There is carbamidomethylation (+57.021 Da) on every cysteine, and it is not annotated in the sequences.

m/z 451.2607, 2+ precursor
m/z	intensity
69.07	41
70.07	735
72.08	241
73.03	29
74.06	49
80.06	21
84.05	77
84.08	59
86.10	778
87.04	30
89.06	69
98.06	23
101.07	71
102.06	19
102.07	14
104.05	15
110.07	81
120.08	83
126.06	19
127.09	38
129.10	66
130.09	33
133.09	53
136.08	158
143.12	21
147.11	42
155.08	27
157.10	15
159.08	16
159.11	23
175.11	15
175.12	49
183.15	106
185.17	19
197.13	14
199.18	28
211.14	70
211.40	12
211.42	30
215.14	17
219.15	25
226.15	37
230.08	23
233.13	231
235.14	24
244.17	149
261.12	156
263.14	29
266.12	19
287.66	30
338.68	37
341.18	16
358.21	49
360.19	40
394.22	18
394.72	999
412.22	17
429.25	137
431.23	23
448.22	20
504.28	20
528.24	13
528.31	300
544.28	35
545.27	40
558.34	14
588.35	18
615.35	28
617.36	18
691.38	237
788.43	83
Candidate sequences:
- IPYVANPK (0.99)
Modifications: none | Elemental formula: C43H68N10O11 | Intensity explained: 79% | Backbone bonds with an ion: 7 of 7 | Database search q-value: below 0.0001 | Source protein: Glutamine synthetase (glnA1, Q0K990) | Species: Cupriavidus necator | Measured neutral mass: 900.507 Da | Residues the ladder does not order: none
Peak identities: {"70.07": "imm. P", "72.08": "imm. V", "84.08": "imm. K-NH3", "86.10": "imm. L/I", "129.10": "y1-H2O", "130.09": "y1-NH3", "136.08": "imm. Y", "147.11": "y1", "183.15": "a2", "211.14": "b2", "226.15": "y2-H2O", "233.13": "int PY-CO", "235.14": "int YV-CO", "244.17": "y2", "261.12": "int PY", "263.14": "int YV", "341.18": "y3-NH3", "358.21": "y3", "360.19": "int PYV", "394.72": "y7(2+)", "412.22": "y4-NH3", "429.25": "y4", "431.23": "int PYVA", "448.22": "int YVAN", "528.31": "y5", "545.27": "int PYVAN", "691.38": "y6", "788.43": "y7"}

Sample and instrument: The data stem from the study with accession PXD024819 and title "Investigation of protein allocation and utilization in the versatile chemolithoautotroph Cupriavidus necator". Source organism: Cupriavidus necator H16. The study asks how the chemolithoautotroph Cupriavidus necator H16 allocates its proteome across growth conditions. Cells were grown in chemostats limited by fructose, formate, succinate or ammonium, with the dilution (growth) rate raised stepwise from 0.05 to 0.25 per hour. Steady-state proteomes were quantified label-free and used to constrain a resource balance analysis model. The sample: strain: H16 (DSM 428); genome: GCA_000009285.2; material: whole cells; setting: chemostat steady state; medium: minimal medium, ammonium limitation (fructose carbon source); dilution rate: 0.25 per hour. Digestion was done with trypsin. Fragmentation: HCD; instrument: Q Exactive HF.